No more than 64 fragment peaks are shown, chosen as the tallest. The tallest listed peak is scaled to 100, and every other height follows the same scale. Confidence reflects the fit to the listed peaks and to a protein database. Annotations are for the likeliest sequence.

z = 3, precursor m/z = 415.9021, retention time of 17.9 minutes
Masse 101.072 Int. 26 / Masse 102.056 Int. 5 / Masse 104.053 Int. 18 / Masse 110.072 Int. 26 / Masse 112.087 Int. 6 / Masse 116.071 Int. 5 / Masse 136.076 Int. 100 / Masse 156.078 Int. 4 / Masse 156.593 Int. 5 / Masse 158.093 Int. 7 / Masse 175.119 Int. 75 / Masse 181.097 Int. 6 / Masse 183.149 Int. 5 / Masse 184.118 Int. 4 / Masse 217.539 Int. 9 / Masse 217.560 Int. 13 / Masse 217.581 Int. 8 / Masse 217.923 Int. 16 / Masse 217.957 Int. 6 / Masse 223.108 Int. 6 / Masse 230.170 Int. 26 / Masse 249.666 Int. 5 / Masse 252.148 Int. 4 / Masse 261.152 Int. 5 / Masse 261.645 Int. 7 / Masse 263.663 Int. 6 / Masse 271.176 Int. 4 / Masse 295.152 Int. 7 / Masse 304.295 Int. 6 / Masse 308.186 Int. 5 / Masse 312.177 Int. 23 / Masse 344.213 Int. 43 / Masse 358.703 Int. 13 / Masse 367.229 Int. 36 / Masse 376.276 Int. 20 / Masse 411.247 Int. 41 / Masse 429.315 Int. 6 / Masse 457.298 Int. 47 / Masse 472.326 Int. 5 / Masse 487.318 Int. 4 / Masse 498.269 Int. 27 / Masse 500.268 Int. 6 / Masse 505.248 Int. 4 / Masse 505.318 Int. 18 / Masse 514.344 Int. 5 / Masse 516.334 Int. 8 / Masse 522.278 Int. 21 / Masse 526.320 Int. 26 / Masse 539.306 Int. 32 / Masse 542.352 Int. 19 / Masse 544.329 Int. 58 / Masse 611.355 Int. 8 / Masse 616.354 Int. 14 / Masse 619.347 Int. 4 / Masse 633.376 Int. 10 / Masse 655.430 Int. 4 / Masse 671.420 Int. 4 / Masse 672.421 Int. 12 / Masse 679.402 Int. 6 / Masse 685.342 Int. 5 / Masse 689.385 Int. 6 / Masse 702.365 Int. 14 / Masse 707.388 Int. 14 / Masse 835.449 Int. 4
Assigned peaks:
Imm-Q	101.07
Imm-H	110.07
Imm-R-NH3	112.09
Imm-Y	136.08
y2++	156.59
y1-NH3	158.09
y1	175.12
tag ion	230.17
y4-NH3++	261.65
y2-NH3	295.15
y2	312.18
b1	344.21
y3	411.25
b2	457.30
a3	516.33
y4-NH3	522.28
b3-H2O	526.32
y4	539.31
b3	544.33
a4	679.40
y5-NH3	685.34
b4-H2O	689.39
y5	702.37
b4	707.39
b5	835.45
Best candidate: [+229.1629]-NLSYQVHR
Chance of being right: 99%
Chemical formula: C52[13C]4H89N16[15N]O15 | Explained intensity: 64% | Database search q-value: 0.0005 | Species: Rattus norvegicus | Measured neutral mass: 1244.684 Da | Residues the ladder does not order: none

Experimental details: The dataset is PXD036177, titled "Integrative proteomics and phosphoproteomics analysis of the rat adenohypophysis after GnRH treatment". This sample is of Rattus norvegicus origin. Conditions of this sample: material: adenohypophysis; multiplexed conditions: negative control and GnRH (gonadorelin) treated. Proteins were subjected to digestion with trypsin. Acquired on Q Exactive HF with HCD.